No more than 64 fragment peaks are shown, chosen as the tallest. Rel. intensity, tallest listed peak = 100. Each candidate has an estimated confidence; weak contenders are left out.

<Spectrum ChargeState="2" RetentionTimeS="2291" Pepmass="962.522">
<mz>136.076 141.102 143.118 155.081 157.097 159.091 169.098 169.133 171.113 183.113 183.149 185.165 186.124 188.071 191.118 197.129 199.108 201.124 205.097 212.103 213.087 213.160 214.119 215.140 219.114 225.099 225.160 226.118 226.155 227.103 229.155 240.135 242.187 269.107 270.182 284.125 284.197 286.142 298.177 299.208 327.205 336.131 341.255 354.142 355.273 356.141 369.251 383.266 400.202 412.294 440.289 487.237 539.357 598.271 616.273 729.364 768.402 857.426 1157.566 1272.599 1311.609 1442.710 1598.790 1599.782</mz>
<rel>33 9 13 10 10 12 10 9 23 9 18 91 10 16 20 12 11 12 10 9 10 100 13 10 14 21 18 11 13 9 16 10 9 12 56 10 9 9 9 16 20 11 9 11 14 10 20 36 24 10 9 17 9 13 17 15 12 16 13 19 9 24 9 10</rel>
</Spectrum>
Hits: {"IVIGVGLDTAQQIESHML": "99%"}
PTMs: none | Elemental formula: C84H142N22O27S | Calculated monoisotopic mass: 1923.0135 Da | Backbone bonds with an ion: 12 of 17 | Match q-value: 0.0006 | Source protein: Protein translocase subunit SecY (secY, A0A0K2G9W1) | Position in protein: 402-419 | Residues whose order the peaks leave open: I1-V2, T9-Q11, H16-L18
Annotated peaks: 185.165 a2, 213.160 b2, 214.119 int(GVG), 270.182 int(VIG), 286.142 int(GLD), 327.205 int(IGVG), 336.131 int(ESH-H2O), 354.142 int(ESH), 355.273 a4, 356.141 int(SHM), 369.251 int(VIGV), 383.266 b4, 400.202 y3, 487.237 y4, 539.357 b6, 598.271 y5-H2O, 616.273 y5, 729.364 y6, 857.426 y7, 1157.566 y10, 1272.599 y11, 1442.710 y13, 1598.790 y15, 1599.782 y15 13C

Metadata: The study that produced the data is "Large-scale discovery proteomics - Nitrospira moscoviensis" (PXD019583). This sample is of Nitrospira moscoviensis origin. Recorded for this sample: strain: M-1; genome: NZ_CP011801.1; material: cells; medium: NOB mineral salts medium with nitrite; setting: membrane bioreactor, steady state; extract: membrane protein fraction (DDM solubilised). The peptides result from digestion with chymotrypsin. The data come from Q Exactive.